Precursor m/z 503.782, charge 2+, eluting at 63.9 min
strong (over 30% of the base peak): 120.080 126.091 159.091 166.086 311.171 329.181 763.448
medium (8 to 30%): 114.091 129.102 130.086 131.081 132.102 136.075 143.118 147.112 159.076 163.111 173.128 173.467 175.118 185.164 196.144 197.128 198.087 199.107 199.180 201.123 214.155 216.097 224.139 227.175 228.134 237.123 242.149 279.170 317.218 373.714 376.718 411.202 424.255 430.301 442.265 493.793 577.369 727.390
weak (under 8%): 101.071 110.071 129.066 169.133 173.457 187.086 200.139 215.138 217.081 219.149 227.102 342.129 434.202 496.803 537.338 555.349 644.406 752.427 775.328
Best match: INTILQSAF [0.99]
PTMs: none; Elemental formula: C46H75N11O14; Theoretical neutral mass: 1005.5495 Da; Share of listed intensity explained: 33%; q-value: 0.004; Residues whose order the peaks leave open: I1-N2, Q6-S7
Matched peaks: 101.07 = Imm-Q; 120.08 = Imm-F; 166.09 = y1; 200.14 = a2; 228.13 = b2; 237.12 = y2; 311.17 = b3-H2O; 329.18 = b3; 424.26 = b4-H2O; 434.20 = y4-H2O; 442.27 = b4; 537.34 = b5-H2O; 555.35 = b5; 752.43 = b7-H2O

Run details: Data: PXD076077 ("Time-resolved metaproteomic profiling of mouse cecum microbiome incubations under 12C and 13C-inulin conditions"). Enzyme used for proteolysis: trypsin. Fragment spectra were generated by HCD and measured on Orbitrap Fusion.